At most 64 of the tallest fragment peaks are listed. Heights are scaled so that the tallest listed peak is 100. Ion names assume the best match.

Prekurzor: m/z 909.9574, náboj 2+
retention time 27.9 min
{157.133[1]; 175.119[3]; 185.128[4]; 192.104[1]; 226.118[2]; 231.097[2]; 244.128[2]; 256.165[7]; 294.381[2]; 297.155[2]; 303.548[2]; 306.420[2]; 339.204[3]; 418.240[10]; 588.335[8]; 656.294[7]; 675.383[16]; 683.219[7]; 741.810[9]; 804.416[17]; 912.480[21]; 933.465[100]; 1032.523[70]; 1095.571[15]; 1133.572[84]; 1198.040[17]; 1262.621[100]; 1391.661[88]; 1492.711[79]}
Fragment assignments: 175.119 -> y1, 418.240 -> y4, 675.383 -> y7, 804.416 -> y8, 933.465 -> y9, 1032.523 -> y10, 1133.572 -> y11, 1262.621 -> y12, 1391.661 -> y13, 1492.711 -> y14, 185.128 -> b2, 256.165 -> b3, 157.133 -> a2, 226.118 -> int AAT-18, 231.097 -> int TE, 244.128 -> int AAT
Likeliest peptide: LAAATEETVEESAVATAR
Reliability: high, 99%
Other possibilities: n/a
Mods: none | Chemical formula: C75H127N21O31 | Precursor mass error: -0.2 ppm | Matched intensity: 86% | Bonds covered: 12 of 17 | Protein: Heat shock protein 90B (HSP90B, A0A220IUF1) | Location: 723-740 | Taxon: Chlamydomonas reinhardtii | Precursor neutral mass: 1817.900 Da

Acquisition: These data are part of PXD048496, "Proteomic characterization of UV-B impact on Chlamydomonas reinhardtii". The sample derives from Chlamydomonas reinhardtii. Conditions of this sample: material: cells, membrane-enriched pellet; treatment: UV-B; time: 16 h; medium: High Salt Medium. The peptides come from proteins digested with trypsin. Spectra from Q Exactive HF.